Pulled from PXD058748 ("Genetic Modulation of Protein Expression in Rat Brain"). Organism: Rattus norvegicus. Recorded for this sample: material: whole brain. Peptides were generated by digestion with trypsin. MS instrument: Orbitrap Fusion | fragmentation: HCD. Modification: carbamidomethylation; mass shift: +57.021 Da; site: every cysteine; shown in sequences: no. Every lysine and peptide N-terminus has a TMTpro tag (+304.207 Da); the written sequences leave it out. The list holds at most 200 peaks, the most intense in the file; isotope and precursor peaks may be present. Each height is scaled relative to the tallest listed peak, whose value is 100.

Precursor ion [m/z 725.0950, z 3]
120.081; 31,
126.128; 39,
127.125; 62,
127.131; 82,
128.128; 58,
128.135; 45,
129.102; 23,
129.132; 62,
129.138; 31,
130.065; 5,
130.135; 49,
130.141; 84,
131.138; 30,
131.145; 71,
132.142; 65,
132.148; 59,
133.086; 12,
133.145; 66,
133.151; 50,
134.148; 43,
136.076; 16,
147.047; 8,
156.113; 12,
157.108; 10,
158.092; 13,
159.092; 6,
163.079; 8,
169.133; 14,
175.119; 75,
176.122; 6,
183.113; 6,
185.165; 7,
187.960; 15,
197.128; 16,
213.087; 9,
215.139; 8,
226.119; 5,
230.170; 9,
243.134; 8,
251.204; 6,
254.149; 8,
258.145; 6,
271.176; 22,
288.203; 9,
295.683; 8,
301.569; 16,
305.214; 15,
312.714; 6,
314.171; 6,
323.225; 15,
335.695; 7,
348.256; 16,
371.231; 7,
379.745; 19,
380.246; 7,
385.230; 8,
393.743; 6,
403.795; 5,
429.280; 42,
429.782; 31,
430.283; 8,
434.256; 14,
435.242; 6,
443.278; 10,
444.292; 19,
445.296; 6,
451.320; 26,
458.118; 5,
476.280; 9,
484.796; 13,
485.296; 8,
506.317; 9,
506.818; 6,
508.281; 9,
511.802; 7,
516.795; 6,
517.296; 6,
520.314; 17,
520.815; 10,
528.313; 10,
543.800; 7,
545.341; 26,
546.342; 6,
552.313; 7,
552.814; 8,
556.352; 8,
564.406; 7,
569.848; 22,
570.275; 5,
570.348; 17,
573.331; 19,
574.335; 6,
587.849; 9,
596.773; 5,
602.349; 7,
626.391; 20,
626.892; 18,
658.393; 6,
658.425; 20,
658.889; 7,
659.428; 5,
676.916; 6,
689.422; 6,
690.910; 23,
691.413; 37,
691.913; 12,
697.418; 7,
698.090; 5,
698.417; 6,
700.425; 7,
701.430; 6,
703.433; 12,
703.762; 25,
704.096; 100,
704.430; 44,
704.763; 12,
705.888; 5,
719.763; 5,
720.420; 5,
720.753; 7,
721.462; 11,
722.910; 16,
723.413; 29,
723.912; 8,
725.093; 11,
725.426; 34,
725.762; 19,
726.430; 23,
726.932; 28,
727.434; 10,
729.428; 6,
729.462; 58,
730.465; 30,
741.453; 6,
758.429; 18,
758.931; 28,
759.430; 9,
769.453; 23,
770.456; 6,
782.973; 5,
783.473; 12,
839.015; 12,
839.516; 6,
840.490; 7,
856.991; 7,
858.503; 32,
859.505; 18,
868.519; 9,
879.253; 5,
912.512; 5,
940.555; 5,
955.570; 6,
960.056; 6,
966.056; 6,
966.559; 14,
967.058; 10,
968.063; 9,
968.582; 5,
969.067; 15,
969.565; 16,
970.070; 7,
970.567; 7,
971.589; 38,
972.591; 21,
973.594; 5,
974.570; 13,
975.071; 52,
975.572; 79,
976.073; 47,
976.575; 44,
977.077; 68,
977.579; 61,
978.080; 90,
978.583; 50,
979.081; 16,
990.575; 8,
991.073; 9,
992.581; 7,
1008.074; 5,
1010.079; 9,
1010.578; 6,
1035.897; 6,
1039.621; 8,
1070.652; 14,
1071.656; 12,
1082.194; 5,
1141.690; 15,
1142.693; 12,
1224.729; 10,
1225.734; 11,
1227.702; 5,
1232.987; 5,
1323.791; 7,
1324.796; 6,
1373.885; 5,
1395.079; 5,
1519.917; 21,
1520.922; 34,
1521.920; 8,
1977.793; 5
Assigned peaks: 130.141 -> reporter; 127.131 -> reporter; 175.119 -> y1; 131.145 -> reporter; 133.145 -> reporter; 132.142 -> reporter; 129.132 -> reporter; 127.125 -> reporter; 132.148 -> reporter; 729.462 -> y7; 128.128 -> reporter; 133.151 -> reporter; 130.135 -> reporter; 128.135 -> reporter; 134.148 -> reporter; 126.128 -> reporter; 971.589 -> y9; 1520.922 -> y15-CH4SO isotope; 858.503 -> y8; 129.138 -> reporter; 730.465 -> y7 isotope; 131.138 -> reporter; 758.931 -> b11²⁺ isotope; 545.341 -> y5; 703.762 -> prec-CH4SO³⁺; 769.453 -> b4-NH3; 271.176 -> y2-NH3; 1519.917 -> y15-CH4SO; 972.591 -> y9 isotope; 658.425 -> y6; 573.331 -> b2-NH3; 444.292 -> y4; 758.429 -> b11²⁺; 859.505 -> y8 isotope; 722.910 -> b10²⁺; 305.214 -> whole tag; 1141.690 -> y11; 1070.652 -> y10; 434.256 -> b1; 158.092 -> y1-NH3; 1071.656 -> y10 isotope; 1142.693 -> y11 isotope; 725.093 -> prec³⁺; 1225.734 -> y12-CH4SO isotope; 528.313 -> y5-NH3; 443.278 -> b5²⁺; 157.108 -> y1-H2O; 1224.729 -> y12-CH4SO; 759.430 -> b11²⁺ 2nd isotope; 508.281 -> b6-NH3²⁺; 868.519 -> b5-NH3; 288.203 -> y2; 1521.920 -> y15-CH4SO 2nd isotope; 1039.621 -> b7-CH4SO; 295.683 -> b2²⁺; 552.814 -> b7²⁺ isotope; 385.230 -> b4-NH3²⁺; 658.889 -> b9²⁺ isotope; 543.800 -> b7-NH3²⁺; 335.695 -> b3-NH3²⁺; 371.231 -> int. LTGV; 1323.791 -> y13-CH4SO; 552.313 -> b7²⁺; 840.490 -> y8-H2O; 314.171 -> int. LEA; 1324.796 -> y13-CH4SO isotope; 546.342 -> y5 isotope; 258.145 -> int. TGV; 770.456 -> b4-NH3 isotope; 658.393 -> b9²⁺; 445.296 -> y4 isotope; 176.122 -> y1 isotope; 517.296 -> b6²⁺ isotope; 516.795 -> b6²⁺; 393.743 -> b4²⁺; 574.335 -> b2-NH3 isotope; 659.428 -> y6 isotope; 968.582 -> b6-CH4SO; 973.594 -> y9 2nd isotope
Best hit: ERPVVM[Oxidation]AVLEALTGVLR
Probability: 0.99
Other contenders: none found
Mods: oxidation on M6
Molecular formula: C90[13C]7H170N24[15N]2O27S
Theoretical neutral mass: 2172.2625 Da
Precursor mass error: +0.3 ppm
Matched intensity: 49%
Observed mass: 2172.263 Da